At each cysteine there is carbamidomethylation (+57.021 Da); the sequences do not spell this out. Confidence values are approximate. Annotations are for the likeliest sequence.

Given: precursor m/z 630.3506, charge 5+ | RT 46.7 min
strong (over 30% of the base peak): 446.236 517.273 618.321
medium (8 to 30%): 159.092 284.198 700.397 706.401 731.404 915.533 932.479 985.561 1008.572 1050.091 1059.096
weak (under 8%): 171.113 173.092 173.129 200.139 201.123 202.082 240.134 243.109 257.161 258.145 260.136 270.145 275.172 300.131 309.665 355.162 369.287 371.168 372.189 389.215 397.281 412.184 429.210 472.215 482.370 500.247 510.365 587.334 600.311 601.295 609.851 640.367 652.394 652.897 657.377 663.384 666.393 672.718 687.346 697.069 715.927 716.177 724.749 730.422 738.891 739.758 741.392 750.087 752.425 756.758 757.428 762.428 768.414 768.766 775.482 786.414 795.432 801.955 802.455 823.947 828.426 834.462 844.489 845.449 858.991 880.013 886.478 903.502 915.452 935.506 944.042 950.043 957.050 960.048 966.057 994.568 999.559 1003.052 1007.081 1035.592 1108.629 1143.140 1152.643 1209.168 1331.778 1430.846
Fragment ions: 275.172: y2 | 389.215: y3 | 446.236: y4 | 517.273: y5 | 618.321: y6 | 309.665: y6(2+) | 731.404: y7 | 845.449: y8 | 932.479: y9 | 171.113: b2 | 284.198: b3 | 397.281: b4 | 510.365: b5 | 775.482: b7 | 609.851: b11(2+) | 1331.778: b12 | 666.393: b12(2+) | 1430.846: b13 | 715.927: b13(2+) | 844.489: b15(2+) | 880.013: b16(2+) | 915.533: b17(2+) | 1008.572: b18(2+) | 672.718: b18(3+) | 1059.096: b19(2+) | 706.401: b19(3+) | 1108.629: b20(2+) | 1209.168: b22(2+) | 257.161: y2-18 | 258.145: y2-17 | 372.189: y3-17 | 429.210: y4-17 | 500.247: y5-17 | 600.311: y6-18 | 601.295: y6-17 | 828.426: y8-17 | 915.452: y9-17 | 999.559: b18-18(2+) | 1050.091: b19-18(2+) | 1143.140: b21-18(2+) | 369.287: a4 | 482.370: a5 | 173.092: TA internal | 173.129: TV-28 internal | 201.123: TV internal | 202.082: SN internal | 243.109: NQ internal | 300.131: GNQ internal | 371.168: AGNQ internal | 159.092: imm W
Top hit: LGLLLQHNKSNIVKEAAWTVSNITAGNQK
Match probability: 99%
PTMs: none
Chemical formula: C139H231N41O42
Calculated mass: 3146.7200 Da
Share of listed intensity explained: 72%
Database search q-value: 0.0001
Protein match: Importin subunit alpha (Pen, P52295)
Residues: 329-357
Protein's organism: Drosophila melanogaster
Neutral mass: 3146.717 Da
Stretches of unproven order: L1-G2, Q6-H7, N8-N11, K14-E15, Q28-K29

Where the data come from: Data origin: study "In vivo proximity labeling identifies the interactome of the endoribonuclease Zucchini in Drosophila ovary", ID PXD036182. The sample under study is from Drosophila melanogaster. The sample: material: ovary; genotype: transgenic Zucchini-TurboID; treatment: bait: Zucchini-TurboID; extract: streptavidin-enriched biotinylated peptides. Cleavage enzyme: trypsin. Fragmentation was carried out by HCD, with Orbitrap Eclipse as the instrument.